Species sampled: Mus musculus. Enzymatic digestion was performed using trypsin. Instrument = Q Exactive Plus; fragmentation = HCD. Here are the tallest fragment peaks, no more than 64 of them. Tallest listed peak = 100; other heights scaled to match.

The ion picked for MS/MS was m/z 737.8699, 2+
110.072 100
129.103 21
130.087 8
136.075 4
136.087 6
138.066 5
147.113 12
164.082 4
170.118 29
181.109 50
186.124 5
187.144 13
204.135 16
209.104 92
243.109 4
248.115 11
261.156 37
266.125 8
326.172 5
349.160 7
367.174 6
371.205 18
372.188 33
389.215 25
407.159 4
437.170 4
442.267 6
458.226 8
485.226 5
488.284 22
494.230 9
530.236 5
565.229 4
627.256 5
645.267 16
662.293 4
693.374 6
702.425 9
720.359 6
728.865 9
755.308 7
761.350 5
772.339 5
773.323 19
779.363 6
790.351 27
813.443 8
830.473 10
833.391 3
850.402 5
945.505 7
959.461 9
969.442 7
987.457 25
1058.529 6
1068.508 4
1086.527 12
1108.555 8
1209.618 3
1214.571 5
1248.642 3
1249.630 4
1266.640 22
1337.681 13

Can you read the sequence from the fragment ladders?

From precursor m/z 737.8699 and charge 2+, the neutral mass comes to 1473.725 Da.

From the C-terminus, the y series, with water plus one proton (19.018) as its origin:
y1 147.113: +128.095 = K
y2 204.135: +57.022 = G
y3 261.156: +57.021 = G
y4 389.215: +128.059 = Q
y5 488.284: +99.069 = V
y ion 702.425: +214.141 = possibly L/I + T
y ion 830.473: +128.048 = Q
y ion 945.505: +115.032 = D
y ion 1108.555: +163.050 = Y
y ion 1209.618: +101.063 = T
y ion 1266.640: +57.022 = G
y ion 1337.681: +71.041 = A
From the last y ion to the intact peptide (MH+): 137.05 = H

Take a proton (1.007) as the start and read the b series from the N-terminus:
b2 209.104: +208.097 = possibly A + H
b3 266.125: +57.021 = G
b4 367.174: +101.049 = T
b5 530.236: +163.062 = Y
b6 645.267: +115.031 = D
b7 773.323: +128.056 = Q
b ion 987.457: +214.134 = possibly L/I + T
b ion 1086.527: +99.070 = V
b ion 1214.571: +128.044 = Q
The last b ion falls 242.15 short of MH+ minus water, which corresponds to possibly K + N

Result: HAGTYDQ{214.134}VQGGK, incomplete where a mass is shown.

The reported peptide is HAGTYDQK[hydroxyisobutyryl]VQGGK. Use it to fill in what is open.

- K[hydroxyisobutyryl]: calculated 214.132, observed 214.134
Its calculated mass is 1473.721 Da, and the precursor gives 1473.725.

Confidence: 90%
Fragment assignments: 110.072 (Imm-H), 129.103 (y1-H2O), 130.087 (y1-NH3), 136.075 (Imm-Y), 147.113 (y1), 181.109 (a2), 186.124 (y2-H2O), 204.135 (y2), 209.104 (b2), 243.109 (internal-QGG), 248.115 (b3-H2O), 261.156 (y3), 266.125 (b3), 349.160 (b4-H2O), 367.174 (b4), 371.205 (y4-H2O), 372.188 (y4-NH3), 389.215 (y4), 407.159 (internal-YDQ), 437.170 (internal-GTYD), 442.267 (internal-QK[hydroxyisobutyryl]V), 458.226 (internal-DQK[hydroxyisobutyryl]), 485.226 (b8-H2O 2+), 488.284 (y5), 494.230 (b8 2+), 530.236 (b5), 627.256 (b6-H2O), 645.267 (b6), 702.425 (y6), 728.865 (p-H2O 2+), 755.308 (b7-H2O), 773.323 (b7), 813.443 (y7-NH3), 830.473 (y7), 945.505 (y8), 959.461 (a8), 969.442 (b8-H2O), 987.457 (b8), 1058.529 (a9), 1068.508 (b9-H2O), 1086.527 (b9), 1108.555 (y9), 1209.618 (y10), 1214.571 (b10), 1248.642 (y11-H2O), 1266.640 (y11), 1337.681 (y12)